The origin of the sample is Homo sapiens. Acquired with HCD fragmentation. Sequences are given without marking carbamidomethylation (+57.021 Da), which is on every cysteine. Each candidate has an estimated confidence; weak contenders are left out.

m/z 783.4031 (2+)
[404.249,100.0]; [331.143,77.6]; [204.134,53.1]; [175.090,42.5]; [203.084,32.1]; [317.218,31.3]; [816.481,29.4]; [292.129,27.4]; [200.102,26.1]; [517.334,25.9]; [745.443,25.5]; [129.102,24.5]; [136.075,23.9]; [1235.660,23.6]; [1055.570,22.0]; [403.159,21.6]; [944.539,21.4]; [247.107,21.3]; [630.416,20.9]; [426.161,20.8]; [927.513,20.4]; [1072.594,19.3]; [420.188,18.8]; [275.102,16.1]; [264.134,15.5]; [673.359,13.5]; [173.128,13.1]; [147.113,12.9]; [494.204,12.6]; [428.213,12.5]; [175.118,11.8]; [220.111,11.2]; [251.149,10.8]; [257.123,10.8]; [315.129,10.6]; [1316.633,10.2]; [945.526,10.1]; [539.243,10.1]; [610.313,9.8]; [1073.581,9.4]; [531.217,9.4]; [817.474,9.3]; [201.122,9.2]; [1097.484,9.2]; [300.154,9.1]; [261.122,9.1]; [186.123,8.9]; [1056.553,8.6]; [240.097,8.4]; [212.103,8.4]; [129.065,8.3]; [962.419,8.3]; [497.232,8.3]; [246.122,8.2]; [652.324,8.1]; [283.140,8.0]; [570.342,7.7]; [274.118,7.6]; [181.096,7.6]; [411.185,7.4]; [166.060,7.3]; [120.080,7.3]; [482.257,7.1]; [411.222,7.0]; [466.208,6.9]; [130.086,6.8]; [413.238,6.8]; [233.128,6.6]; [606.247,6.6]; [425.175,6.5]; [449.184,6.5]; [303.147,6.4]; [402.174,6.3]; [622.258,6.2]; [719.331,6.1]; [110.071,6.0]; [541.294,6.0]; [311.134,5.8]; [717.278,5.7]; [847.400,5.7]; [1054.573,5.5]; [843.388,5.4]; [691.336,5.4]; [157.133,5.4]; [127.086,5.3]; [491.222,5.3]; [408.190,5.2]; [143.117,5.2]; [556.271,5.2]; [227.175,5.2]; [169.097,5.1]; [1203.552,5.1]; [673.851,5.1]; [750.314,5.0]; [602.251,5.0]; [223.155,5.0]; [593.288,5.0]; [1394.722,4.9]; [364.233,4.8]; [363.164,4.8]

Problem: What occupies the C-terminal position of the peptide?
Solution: The residue is lysine (K).

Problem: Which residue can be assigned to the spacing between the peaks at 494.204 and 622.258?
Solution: Delta = 128.054; match: glutamine (Q) (residue mass 128.059).

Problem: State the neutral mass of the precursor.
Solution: From (m/z − 1.00728) × 2 we get 1564.792 Da.

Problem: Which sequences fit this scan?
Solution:
1. MAQYQQADLISLGK - very high

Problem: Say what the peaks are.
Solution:
- y1-18, 129.102
- y1-17, 130.086
- Y immonium, 136.075
- y1, 147.113
- internal IS-28, 173.128
- a2, 175.090
- y2-18, 186.123
- internal AQ, 200.102
- internal IS, 201.122
- b2, 203.084
- y2, 204.134
- internal LI, 227.175
- internal QQ, 257.123
- internal QY-28, 264.134
- internal QY, 292.129
- internal ADL, 300.154
- a3, 303.147
- internal QAD, 315.129
- y3, 317.218
- b3, 331.143
- internal AQY, 363.164
- y4, 404.249
- internal ADLI, 413.238
- internal QYQ, 420.188
- internal QADL, 428.213
- a4, 466.208
- internal AQYQ, 491.222
- b4, 494.204
- y5, 517.334
- b5, 622.258
- y6, 630.416
- y12-18^2, 673.359
- y12-17^2, 673.851
- y7, 745.443
- y8, 816.481
- y9-17, 927.513
- y9, 944.539
- y10-17, 1055.570
- y10, 1072.594
- y11, 1235.660